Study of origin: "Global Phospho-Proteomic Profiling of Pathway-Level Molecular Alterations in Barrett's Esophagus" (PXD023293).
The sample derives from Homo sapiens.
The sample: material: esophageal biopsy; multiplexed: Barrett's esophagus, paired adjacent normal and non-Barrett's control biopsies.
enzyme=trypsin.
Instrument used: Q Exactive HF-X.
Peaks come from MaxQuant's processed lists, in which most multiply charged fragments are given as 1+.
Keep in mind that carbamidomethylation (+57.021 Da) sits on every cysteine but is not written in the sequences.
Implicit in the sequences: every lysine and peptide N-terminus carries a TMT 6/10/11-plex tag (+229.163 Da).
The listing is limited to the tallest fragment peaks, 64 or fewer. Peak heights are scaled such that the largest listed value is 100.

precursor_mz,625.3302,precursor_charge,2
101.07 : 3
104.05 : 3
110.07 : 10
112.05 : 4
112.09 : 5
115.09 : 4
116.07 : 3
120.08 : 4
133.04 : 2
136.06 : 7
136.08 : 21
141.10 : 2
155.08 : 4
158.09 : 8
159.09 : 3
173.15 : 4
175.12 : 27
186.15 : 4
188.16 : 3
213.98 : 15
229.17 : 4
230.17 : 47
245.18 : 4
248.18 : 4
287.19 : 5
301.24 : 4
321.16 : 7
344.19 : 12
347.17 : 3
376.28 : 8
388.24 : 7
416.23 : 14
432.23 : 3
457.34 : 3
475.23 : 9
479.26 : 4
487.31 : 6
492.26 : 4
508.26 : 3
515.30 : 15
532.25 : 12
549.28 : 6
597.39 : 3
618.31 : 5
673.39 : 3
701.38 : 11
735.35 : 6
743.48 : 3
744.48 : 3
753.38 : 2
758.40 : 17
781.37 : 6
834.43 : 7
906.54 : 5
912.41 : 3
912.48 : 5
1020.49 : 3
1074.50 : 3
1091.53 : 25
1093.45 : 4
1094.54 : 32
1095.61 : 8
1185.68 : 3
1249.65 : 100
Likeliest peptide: GEVWGPGYR, secure
Error: +0.3 ppm
Intensity explained: 60%
Backbone bonds with an ion: 7 of 8
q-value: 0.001
Protein match: Thyroid receptor-interacting protein 6 (TRIP6, Q15654)
Organism: Homo sapiens
Neutral mass: 1248.646 Da
Stretches of unproven order: P6-G7
Assignments:
- immonium R-NH3, 112.09
- immonium Y, 136.08
- y1-NH3, 158.09
- immonium W, 159.09
- y1, 175.12
- tag ion, 230.17
- b1, 287.19
- y2-NH3, 321.16
- a2, 388.24
- b2, 416.23
- y4-NH3, 475.23
- a3, 487.31
- y4, 492.26
- b3, 515.30
- y5-NH3, 532.25
- y5, 549.28
- a4, 673.39
- b4, 701.38
- y6, 735.35
- b5, 758.40
- y7, 834.43
- b7, 912.48
- prec, 1249.65